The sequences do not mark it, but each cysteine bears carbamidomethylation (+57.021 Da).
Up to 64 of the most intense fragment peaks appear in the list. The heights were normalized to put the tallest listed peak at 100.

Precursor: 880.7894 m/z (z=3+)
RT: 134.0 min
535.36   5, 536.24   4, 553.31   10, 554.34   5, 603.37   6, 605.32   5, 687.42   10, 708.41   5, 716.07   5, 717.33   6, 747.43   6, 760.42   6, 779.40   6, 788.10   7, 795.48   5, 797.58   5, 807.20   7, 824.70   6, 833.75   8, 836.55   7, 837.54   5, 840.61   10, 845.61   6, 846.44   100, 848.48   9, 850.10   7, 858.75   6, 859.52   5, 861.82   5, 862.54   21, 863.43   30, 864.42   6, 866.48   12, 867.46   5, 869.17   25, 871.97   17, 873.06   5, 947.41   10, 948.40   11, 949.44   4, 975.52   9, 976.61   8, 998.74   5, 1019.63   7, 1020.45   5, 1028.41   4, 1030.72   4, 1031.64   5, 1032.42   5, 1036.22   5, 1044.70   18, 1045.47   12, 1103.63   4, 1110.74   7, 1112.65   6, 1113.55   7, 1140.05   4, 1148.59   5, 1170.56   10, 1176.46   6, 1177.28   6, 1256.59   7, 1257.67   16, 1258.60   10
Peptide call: QPTLLPESPPFTTQQIDGSSLLDR (probable)
Modifications: none | Monoisotopic mass: 2639.3443 Da | Share of listed intensity explained: 22% | Bonds covered: 9 of 23 | Precursor neutral mass: 2639.346 Da
Fragment assignments: 535.36 b5-H2O, 553.31 b5, 554.34 b5 isotope, 603.37 y5, 717.33 y13++, 747.43 y7, 779.40 b7, 848.48 b8-H2O, 862.54 y8, 866.48 b8, 867.46 b8 isotope, 947.41 b17++, 975.52 y9, 1044.70 y19++, 1103.63 y10

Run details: Material from Magallana gigas was analysed. Sample details: material: gill mitochondria; extract: phosphoprotein-enriched mitochondrial proteins. Protein cleavage by trypsin. Fragment ions were generated by CID. MS2 resolution: low (0.5 m/z tolerance).